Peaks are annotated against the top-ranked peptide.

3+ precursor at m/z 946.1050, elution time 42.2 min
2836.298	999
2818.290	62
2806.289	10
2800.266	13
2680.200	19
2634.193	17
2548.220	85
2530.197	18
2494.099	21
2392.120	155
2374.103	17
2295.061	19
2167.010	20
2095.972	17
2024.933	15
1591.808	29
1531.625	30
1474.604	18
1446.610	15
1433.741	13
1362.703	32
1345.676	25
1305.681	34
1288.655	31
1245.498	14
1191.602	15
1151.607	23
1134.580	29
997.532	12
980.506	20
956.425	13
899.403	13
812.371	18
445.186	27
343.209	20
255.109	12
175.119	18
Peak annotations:
- y1 +R, 175.119
- y3 +PA, 343.209
- y9, 997.532
- y11 +PG, 1151.607
- y13 +PG, 1305.681
- y14 +G, 1362.703
- y15 +A, 1433.741
- y17 +SA, 1591.808
- y21, 2024.933
- y22 +A, 2095.972
- y23 +A, 2167.010
- y25 +GA, 2295.061
- y26 +P, 2392.120
- y27 +R, 2548.220
- b3 +[Acetyl]-MDR, 445.186
- b8, 812.371
- b9 +S, 899.403
- b10 +G, 956.425
- b12 +C[Carbamidomethyl]E, 1245.498
- b15 +SAA, 1474.604
- b16 +G, 1531.625
- b26, 2494.099
- y9-NH3, 980.506
- y11-NH3, 1134.580
- y12-NH3, 1191.602
- y13-NH3, 1288.655
- y14-NH3, 1345.676
- y26-H2O, 2374.103
- y27-H2O, 2530.197
- a15, 1446.610
- parent, 2836.298
Best match: [Acetyl]-MDRPGAAASGC[Carbamidomethyl]ESAAGPGPGPGASWRPAR (99%)
Monoisotopic mass: 2835.2929 Da
Precursor mass error: +0.1 ppm
Share of listed intensity explained: 93%
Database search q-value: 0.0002
Precursor neutral mass: 2835.293 Da
Order not shown by the fragments: M1-D2, G5-A6, C11-E12, S13-A14, P17-G18, P19-G20, P21-R26, P27-A28

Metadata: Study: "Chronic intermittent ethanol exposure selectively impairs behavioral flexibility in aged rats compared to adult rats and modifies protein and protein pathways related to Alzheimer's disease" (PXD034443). Species sampled: Rattus norvegicus. Experimental condition: material: hippocampus; time: aged (70 weeks old at start); tmt mix: ethanol gavage and water gavage rats; fraction: 9. Protein digestion was performed with trypsin. Run on Q Exactive HF.